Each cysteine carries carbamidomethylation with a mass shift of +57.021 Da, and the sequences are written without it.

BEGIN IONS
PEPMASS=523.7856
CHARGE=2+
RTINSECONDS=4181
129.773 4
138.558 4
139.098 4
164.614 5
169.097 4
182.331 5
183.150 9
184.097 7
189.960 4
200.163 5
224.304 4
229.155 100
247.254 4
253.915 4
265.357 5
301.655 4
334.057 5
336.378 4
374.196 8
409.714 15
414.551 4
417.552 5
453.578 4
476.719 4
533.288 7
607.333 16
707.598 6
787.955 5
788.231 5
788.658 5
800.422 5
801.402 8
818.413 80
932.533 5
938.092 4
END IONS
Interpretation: not identified
Neutral mass: 1045.557 Da

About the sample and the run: Sample origin: Saccharomyces cerevisiae. Mitoplast proteins acetone-precipitated, reduced, alkylated, trypsin-digested, oxidised with H2O2, C18 SPE; 5% kept for protein background, 95% enriched with anti-succinyllysine antibody resin; LC-MS/MS on LTQ Orbitrap Elite. Experimental condition: material: mitochondria (mitoplasts); genotype: wild type; extract: anti-succinyllysine enrichment. Digestion protease: trypsin. The fragmentation method was HCD, and the measurements were made on LTQ Orbitrap Elite.